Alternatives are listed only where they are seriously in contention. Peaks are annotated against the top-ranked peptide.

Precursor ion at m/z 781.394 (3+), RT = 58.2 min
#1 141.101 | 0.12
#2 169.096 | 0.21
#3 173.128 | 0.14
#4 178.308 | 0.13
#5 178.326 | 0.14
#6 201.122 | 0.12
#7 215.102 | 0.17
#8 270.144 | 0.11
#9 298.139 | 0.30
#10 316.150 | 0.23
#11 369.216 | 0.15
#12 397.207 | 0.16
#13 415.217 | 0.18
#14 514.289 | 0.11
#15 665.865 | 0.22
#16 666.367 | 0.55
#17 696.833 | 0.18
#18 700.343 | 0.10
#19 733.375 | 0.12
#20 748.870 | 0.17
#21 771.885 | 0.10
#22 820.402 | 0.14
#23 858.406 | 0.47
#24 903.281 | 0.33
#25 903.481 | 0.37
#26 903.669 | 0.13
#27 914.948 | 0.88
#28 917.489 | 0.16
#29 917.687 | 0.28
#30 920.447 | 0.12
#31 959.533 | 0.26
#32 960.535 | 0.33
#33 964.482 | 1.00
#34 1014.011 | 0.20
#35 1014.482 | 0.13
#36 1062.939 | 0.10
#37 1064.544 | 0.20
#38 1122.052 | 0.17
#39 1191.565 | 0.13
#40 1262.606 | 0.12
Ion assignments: y6 (733.375); y7 (820.402); y10 (1191.565); y11 (1262.606); y12++ (700.343); y15++ (858.406); y16++ (914.948); y17++ (964.482); y18++ (1014.011); y19++ (1064.544); y20++ (1122.052); b2 (215.102); b3 (316.150); b4 (415.217); b5 (514.289); b17++ (920.447); b3-H2O (298.139); b4-H2O (397.207); b13-NH3++ (696.833); int TV-CO (173.128); int TV (201.122)
Best hit: VDTVVISTQHAEEISTEDLQK
Estimated confidence: confident, 99%
Alternatives: none found
Modifications: none
Monoisotopic mass: 2341.1649 Da
Explained intensity: 57%
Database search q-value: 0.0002
Observed mass: 2341.160 Da

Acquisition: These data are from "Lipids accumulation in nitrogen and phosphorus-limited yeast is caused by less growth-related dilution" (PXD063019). The study's record names Yarrowia lipolytica and Rhodotorula toruloides. The protein sample was treated with trypsin for digestion. Note that fragmentation was by HCD.